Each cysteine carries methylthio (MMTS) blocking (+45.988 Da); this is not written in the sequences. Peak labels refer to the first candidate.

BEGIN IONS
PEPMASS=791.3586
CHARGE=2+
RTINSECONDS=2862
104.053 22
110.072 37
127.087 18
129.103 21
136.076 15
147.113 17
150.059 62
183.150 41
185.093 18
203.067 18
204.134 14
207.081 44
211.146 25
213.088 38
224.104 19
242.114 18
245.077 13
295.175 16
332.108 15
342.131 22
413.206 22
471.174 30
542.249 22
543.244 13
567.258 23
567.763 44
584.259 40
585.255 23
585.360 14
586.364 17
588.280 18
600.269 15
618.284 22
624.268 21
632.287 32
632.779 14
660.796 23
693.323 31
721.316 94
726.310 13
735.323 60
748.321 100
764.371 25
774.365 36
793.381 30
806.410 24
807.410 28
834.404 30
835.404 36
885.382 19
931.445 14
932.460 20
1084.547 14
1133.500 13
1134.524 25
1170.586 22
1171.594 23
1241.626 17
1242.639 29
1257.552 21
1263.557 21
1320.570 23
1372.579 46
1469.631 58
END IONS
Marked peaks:
m/z 150.06: y1
m/z 207.08: y2
m/z 748.32: y7
m/z 885.38: y8
m/z 211.15: b2
m/z 584.26: b5
m/z 834.40: b7
m/z 183.15: a2
m/z 806.41: a7
m/z 332.11: SDE internal
m/z 342.13: PDE internal
m/z 413.21: PLSD internal
m/z 471.17: PDEE internal
m/z 542.25: PLSDE internal
m/z 721.32: PDEELH internal
m/z 104.05: imm(M)
m/z 110.07: imm(H)
Possible peptides:
1. IPDEELHPLSDEGM | 0.99
Chemical formula: C67H104N16O26S | Monoisotopic mass: 1580.7028 Da | Precursor error: -0.1 ppm | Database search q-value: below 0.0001 | Protein match: Diacylglycerol pyrophosphate phosphatase 1 (DPP1, Q05521) | Residues: 276-289 | Species: Saccharomyces cerevisiae | Measured neutral mass: 1580.703 Da

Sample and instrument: Sample source (organism): Saccharomyces cerevisiae. Sample conditions: material: mitochondria; method: Orbitrap Exploris 480, DDA positive mode. Protein cleavage by trypsin.